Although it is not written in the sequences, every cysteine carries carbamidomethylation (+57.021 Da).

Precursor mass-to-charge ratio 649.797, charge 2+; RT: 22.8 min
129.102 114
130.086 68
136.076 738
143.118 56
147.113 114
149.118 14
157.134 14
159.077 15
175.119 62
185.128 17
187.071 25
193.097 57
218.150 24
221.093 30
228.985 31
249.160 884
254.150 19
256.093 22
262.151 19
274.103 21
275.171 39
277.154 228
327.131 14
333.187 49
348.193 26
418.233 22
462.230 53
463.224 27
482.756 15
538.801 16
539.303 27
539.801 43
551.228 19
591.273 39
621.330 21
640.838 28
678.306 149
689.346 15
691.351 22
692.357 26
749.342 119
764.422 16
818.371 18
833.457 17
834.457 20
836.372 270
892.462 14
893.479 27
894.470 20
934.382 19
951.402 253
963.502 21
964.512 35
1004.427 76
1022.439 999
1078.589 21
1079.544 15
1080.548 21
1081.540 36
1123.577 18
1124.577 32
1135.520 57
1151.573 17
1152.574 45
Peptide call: YIADSASEEASR - 99%
PTMs: none
Formula: C53H83N15O23
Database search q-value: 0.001
Cleavage: one end was not made by the enzyme
Order taken from the database: none
Peak annotations: immonium Y (136.076), IA-CO internal (157.134), SA internal (159.077), y1 (175.119), IA internal (185.128), AD internal (187.071), a2 (249.160), ADS-H2O internal (256.093), y2 (262.151), ADS internal (274.103), b2 (277.154), y3 (333.187), b3 (348.193), y4 (462.230), b4 (463.224), y5 (591.273), y6 (678.306), y7 (749.342), y8-H2O (818.371), y8 (836.372), y9-NH3 (934.382), y9 (951.402), y10-H2O (1004.427), y10 (1022.439), y11 (1135.520)

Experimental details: Recorded for this sample: organism: Metallosphaera javensis; material: whole cells; treatment: none (host monoculture). The peptides result from digestion with trypsin. The mass spectrometer used was Orbitrap Exploris 480, with HCD as the fragmentation method.